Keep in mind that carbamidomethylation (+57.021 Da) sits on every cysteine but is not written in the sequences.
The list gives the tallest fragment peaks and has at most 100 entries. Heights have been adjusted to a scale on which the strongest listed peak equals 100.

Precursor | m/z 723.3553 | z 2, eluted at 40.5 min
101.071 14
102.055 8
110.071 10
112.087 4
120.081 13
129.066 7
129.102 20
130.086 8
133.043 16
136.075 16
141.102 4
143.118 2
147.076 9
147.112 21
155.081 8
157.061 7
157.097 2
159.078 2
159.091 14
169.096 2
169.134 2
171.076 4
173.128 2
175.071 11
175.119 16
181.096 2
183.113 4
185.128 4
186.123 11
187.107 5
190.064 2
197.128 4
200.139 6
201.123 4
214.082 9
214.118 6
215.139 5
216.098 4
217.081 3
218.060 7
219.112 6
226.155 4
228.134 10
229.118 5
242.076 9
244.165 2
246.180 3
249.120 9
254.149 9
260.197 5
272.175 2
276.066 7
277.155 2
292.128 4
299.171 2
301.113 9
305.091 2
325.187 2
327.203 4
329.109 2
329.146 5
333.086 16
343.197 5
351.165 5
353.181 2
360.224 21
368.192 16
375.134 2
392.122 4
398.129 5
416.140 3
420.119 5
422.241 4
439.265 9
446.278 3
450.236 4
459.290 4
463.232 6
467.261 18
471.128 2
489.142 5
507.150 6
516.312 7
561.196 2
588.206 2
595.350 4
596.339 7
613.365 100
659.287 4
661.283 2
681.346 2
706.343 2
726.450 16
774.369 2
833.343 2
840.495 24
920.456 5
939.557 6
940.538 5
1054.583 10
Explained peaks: 147.112 = y1 +K; 246.180 = y2 +V; 360.224 = y3 +N; 459.290 = y4 +V; 516.312 = y5 +G; 613.365 = y6 +P; 726.450 = y7 +L; 840.495 = y8 +N; 939.557 = y9 +V; 1054.583 = y10 +D; 175.071 = b2 +SS; 392.122 = b4 +GC; 507.150 = b5 +D; 833.343 = b8 +VNL; 129.102 = y1-H2O; 130.086 = y1-NH3; 343.197 = y3-NH3; 596.339 = y6-NH3; 157.061 = b2-H2O; 214.082 = b3-H2O; 489.142 = b5-H2O; 588.206 = b6-H2O; 147.076 = a2; 254.149 = internal-PGV; 305.091 = internal-SGC; 325.187 = internal-NLP; 327.203 = internal-VNL; 329.146 = internal-DVN; 333.086 = internal-GCD; 368.192 = internal-PGVN; 375.134 = internal-CDV; 420.119 = internal-SGCD; 467.261 = internal-PGVNV; 133.043 = imm. C(cam)
Peptide call: SSGCDVNLPGVNVK (confidence 0.99)
Modifications: only the fixed ones; Elemental formula: C59H100N18O22S; Theoretical neutral mass: 1444.6980 Da; Precursor mass error: -1.4 ppm; Bond coverage: 11 of 13; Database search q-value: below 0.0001; Protein match: Neuroblast differentiation-associated protein AHNAK (AHNAK, Q09666); Position in protein: 5499-5512; Species: Homo sapiens; Order not shown by the fragments: G3-C4

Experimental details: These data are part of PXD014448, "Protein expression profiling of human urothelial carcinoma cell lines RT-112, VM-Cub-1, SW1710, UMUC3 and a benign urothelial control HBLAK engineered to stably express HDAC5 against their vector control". The sample was obtained from Homo sapiens. Sample conditions: strain: VM-CUB-1; material: cultured cells; genotype: HDAC5 overexpression (lentiviral); health: urothelial carcinoma; medium: DMEM GlutaMAX with 10% fetal calf serum. Digestion of the proteins employed trypsin. Peptides were fragmented with HCD and the spectra were recorded on Q Exactive.